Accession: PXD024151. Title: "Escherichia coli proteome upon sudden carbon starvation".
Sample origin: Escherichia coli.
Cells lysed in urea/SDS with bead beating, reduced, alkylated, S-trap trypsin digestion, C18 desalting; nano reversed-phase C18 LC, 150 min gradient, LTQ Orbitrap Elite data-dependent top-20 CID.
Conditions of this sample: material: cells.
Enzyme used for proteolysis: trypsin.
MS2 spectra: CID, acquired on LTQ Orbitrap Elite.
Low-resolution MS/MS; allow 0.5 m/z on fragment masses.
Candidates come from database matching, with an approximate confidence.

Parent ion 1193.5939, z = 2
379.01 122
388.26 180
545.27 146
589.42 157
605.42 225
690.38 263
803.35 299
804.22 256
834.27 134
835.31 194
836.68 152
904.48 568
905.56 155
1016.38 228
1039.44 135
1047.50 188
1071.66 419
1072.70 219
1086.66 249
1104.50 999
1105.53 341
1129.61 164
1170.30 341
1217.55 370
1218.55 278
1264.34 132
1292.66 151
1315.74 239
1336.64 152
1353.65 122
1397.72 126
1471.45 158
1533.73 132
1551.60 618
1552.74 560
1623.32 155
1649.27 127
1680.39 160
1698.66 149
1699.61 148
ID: SINLMEM[Oxidation]PGLNVGYLSYNVQK
Match probability: 0.70
Competing matches: SINLM[Oxidation]EMPGLNVGYLSYNVQK (confidence 0.15)
Positional isomers that this scan does not fully resolve.
Measured neutral mass: 2385.173 Da
Peak labels (top candidate):
1551.60  y14
904.48  a8
1552.74  y14 isotope
1071.66  y9
1170.30  y10
690.38  y12-H2O++
1315.74  b12
1072.70  y9 isotope
835.31  b7
1698.66  y15
1699.61  y15 isotope
834.27  y7-NH3
1533.73  y14-H2O
1397.72  y12